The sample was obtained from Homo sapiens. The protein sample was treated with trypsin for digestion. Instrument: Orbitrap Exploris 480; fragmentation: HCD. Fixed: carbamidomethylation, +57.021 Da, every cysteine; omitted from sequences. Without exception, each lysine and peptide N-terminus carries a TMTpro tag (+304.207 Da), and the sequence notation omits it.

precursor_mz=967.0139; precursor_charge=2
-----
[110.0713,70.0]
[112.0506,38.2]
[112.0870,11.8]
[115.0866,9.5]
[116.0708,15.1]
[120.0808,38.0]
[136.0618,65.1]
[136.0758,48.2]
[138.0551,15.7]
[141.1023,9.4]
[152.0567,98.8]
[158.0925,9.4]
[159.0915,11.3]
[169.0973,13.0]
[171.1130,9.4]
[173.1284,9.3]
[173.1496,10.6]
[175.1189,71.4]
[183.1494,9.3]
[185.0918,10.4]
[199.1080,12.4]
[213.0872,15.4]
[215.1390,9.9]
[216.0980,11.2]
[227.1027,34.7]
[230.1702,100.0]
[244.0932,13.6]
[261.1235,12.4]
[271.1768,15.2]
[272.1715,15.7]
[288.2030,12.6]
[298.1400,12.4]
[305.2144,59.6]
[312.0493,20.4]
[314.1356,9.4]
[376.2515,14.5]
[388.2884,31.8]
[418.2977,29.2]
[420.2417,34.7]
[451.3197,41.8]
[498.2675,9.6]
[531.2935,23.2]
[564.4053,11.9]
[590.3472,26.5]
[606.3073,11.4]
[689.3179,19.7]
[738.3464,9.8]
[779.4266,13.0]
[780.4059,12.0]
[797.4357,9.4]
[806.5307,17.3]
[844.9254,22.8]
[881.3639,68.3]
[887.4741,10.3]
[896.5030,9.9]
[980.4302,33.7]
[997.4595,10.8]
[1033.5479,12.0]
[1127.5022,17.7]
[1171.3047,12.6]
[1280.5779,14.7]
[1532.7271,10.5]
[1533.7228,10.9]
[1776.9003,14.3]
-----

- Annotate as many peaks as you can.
  b5 (881.3639) | tag ion (305.2144) | immonium F (120.0808) | b1 (420.2417) | b6 (980.4302) | b9^2 (844.9254) | b7 (1127.5022) | y4 (806.5307) | b8^2 (780.4059) | b3 (606.3073)

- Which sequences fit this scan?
  1) DGECDVFKEIL, probability 99%